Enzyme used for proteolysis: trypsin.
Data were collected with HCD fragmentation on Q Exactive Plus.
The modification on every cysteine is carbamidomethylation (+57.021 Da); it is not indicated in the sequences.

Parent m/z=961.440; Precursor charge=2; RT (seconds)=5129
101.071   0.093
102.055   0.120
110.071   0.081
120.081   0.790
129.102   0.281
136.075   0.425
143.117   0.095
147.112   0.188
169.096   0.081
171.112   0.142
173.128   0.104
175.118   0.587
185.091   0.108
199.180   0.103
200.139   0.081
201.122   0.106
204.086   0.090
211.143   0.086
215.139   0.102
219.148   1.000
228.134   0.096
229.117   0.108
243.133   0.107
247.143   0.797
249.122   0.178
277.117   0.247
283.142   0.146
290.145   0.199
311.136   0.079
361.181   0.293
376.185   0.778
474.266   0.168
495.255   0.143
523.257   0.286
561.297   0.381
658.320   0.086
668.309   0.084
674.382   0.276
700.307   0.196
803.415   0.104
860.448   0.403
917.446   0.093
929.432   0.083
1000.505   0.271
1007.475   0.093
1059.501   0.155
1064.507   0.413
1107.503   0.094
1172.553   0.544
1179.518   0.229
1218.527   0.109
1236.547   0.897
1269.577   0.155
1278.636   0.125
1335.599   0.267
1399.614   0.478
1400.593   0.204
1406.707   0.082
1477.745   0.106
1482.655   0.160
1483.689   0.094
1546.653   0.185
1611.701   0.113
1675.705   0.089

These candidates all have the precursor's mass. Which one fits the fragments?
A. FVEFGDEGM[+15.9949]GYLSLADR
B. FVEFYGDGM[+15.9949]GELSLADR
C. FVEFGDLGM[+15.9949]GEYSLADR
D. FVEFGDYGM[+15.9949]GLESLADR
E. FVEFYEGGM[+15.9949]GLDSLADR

FVEFYGDGM[+15.9949]GELSLADR, labeled B. How many b and y ions does each candidate match? 12 for A, 18 for B, 11 for C, 15 for D and 13 for E.

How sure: 99%
Matched peaks: 102.055 [E immonium] | 120.081 [F immonium] | 136.075 [Y immonium] | 173.128 [LS-28 internal] | 175.118 [y1] | 201.122 [LS internal] | 215.139 [EL-28 internal] | 219.148 [a2] | 229.117 [VE internal] | 243.133 [EL internal] | 247.143 [b2] | 249.122 [EF-28 internal] | 277.117 [EF internal] | 283.142 [FY-28 internal] | 290.145 [y2] | 311.136 [FY internal] | 361.181 [y3] | 376.185 [b3] | 474.266 [y4] | 495.255 [a4] | 523.257 [b4] | 561.297 [y5] | 668.309 [b5-18] | 674.382 [y6] | 700.307 [y13(2+)] | 803.415 [y7] | 860.448 [y8] | 929.432 [precursor-64(2+)] | 1000.505 [y10-64] | 1007.475 [y9] | 1064.507 [y10] | 1172.553 [y12-64] | 1179.518 [y11] | 1218.527 [y12-18] | 1236.547 [y12] | 1399.614 [y13] | 1675.705 [y15]